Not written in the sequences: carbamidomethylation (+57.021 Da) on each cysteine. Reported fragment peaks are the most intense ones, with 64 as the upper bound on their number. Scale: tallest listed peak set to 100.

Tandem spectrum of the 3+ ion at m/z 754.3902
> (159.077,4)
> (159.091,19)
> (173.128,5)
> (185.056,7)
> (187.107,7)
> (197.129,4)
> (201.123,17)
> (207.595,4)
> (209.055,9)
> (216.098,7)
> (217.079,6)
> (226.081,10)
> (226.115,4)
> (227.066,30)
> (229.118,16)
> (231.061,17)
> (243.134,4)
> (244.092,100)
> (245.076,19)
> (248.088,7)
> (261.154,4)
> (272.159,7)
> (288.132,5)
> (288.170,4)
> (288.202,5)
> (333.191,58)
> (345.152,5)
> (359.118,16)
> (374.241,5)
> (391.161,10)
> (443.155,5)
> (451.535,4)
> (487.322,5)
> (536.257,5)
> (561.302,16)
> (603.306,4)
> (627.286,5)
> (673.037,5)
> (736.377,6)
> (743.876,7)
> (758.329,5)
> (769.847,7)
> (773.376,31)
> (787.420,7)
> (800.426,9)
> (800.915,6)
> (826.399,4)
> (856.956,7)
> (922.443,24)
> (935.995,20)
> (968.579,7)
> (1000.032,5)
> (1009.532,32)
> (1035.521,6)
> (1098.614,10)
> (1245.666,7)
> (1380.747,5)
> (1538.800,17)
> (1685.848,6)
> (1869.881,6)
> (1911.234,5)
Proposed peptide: DQFSALLTDLIRDPDLDWK (probable)
Modified residues: none; Share of listed intensity explained: 59%; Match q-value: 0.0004; Protein: Transcription elongation regulator 1 (TRIADDRAFT_10795, B3S3I9); Location: 449-467; Neutral mass: 2260.149 Da
Fragment assignments: 333.191 = y2 | 561.302 = y4 | 773.376 = y6 | 743.876 = y12^2+ | 800.426 = y13^2+ | 856.956 = y14^2+ | 935.995 = y16^2+ | 1009.532 = y17^2+ | 244.092 = b2 | 391.161 = b3 | 226.081 = b2-H2O | 227.066 = b2-NH3 | 736.377 = b13-NH3^2+ | 216.098 = a2 | 159.077 = SA internal | 201.123 = DL-CO internal | 217.079 = TD internal | 229.118 = DL internal | 272.159 = SAL internal | 159.091 = W immonium

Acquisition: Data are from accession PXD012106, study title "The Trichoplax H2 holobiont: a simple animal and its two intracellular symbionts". The sample under study is from Trichoplax sp. H2. Conditions of this sample: material: whole animals. Proteins were cut into peptides with trypsin. Mass spectrometer Q Exactive, fragmentation HCD.